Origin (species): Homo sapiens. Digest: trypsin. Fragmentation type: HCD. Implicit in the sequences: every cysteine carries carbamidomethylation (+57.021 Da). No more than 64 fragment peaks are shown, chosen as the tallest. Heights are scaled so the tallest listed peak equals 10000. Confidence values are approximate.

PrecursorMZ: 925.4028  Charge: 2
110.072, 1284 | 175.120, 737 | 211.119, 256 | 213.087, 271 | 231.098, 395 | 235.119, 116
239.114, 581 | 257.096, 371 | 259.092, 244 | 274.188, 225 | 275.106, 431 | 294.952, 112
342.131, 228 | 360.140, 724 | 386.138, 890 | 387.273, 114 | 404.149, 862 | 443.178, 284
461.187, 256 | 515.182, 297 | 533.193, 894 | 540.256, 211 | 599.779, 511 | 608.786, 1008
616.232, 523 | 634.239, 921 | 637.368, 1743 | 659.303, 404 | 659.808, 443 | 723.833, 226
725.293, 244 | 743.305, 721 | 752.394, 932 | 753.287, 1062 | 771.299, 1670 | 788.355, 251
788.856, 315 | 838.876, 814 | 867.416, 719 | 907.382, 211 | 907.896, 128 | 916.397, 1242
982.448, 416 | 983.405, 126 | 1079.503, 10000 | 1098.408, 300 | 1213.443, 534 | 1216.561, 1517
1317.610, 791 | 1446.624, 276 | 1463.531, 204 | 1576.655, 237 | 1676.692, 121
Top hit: (ac)-MTEETHPDDDSYIVR
Assignment confidence: 99%
Elemental formula: C77H116N20O31S
From protein: Sprouty-related, EVH1 domain-containing protein 2 (SPRED2, Q7Z698)
Location: 1-15
Protein's organism: Homo sapiens
Order taken from the database: S11-Y12
Labelled peaks:
110.072, 1284 imm H | 175.120, 737 y1 | 211.119, 256 internal TH-CO | 213.087, 271 internal PD | 231.098, 395 internal TE | 235.119, 116 internal HP
239.114, 581 internal TH | 257.096, 371 b2-H2O | 259.092, 244 internal EE | 274.188, 225 y2 | 275.106, 431 b2 | 294.952, 112 ?
342.131, 228 internal TEE-H2O | 360.140, 724 internal TEE | 386.138, 890 b3-H2O | 387.273, 114 y3 | 404.149, 862 b3 | 443.178, 284 ?
461.187, 256 internal TEET | 515.182, 297 b4-H2O | 533.193, 894 b4 | 540.256, 211 y9 2+ | 599.779, 511 y10-H2O 2+ | 608.786, 1008 y10 2+
616.232, 523 b5-H2O | 634.239, 921 b5 | 637.368, 1743 y5 | 659.303, 404 y11 2+ | 659.808, 443 y11 2+ M+1 | 723.833, 226 y12 2+
725.293, 244 ? | 743.305, 721 a6 | 752.394, 932 y6 | 753.287, 1062 b6-H2O | 771.299, 1670 b6 | 788.355, 251 y13 2+
788.856, 315 y13 2+ M+1 | 838.876, 814 y14 2+ | 867.416, 719 y7 | 907.382, 211 ? | 907.896, 128 ? | 916.397, 1242 precursor-H2O 2+
982.448, 416 y8 | 983.405, 126 ? | 1079.503, 10000 y9 | 1098.408, 300 b9 | 1213.443, 534 b10 | 1216.561, 1517 y10
1317.610, 791 y11 | 1446.624, 276 ? | 1463.531, 204 b12 | 1576.655, 237 ? | 1676.692, 121 ?